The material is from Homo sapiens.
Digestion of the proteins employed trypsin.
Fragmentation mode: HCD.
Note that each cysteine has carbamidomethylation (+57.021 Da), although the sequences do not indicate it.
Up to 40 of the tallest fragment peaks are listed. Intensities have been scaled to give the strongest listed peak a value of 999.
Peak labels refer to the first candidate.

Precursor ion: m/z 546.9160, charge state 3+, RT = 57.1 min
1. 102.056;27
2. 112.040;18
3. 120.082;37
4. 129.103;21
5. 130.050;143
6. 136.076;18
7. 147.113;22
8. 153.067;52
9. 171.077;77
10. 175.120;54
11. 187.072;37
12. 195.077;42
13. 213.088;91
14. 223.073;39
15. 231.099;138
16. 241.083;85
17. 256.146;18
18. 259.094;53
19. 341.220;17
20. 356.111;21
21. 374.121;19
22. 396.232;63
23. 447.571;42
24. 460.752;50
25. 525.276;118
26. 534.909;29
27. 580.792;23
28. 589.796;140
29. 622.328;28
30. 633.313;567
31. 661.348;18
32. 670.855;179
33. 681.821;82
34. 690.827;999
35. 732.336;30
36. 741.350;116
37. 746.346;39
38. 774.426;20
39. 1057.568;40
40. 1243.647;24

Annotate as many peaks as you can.
  102.056 immonium E
  120.082 immonium F
  130.050 a1
  175.120 y1
  231.099 a2
  241.083 b2-H2O
  259.094 b2
  356.111 b3-H2O
  374.121 b3
  396.232 y6 2+
  460.752 y7 2+
  525.276 y8 2+
  580.792 y9-H2O 2+
  589.796 y9 2+
  633.313 y10 2+
  661.348 y5-NH3
  681.821 y11-H2O 2+
  690.827 y11 2+
  741.350 y12 2+
  774.426 y6-NH3

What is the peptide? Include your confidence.
[Acetyl]-DTDSEEEIREAFR, confident, 99%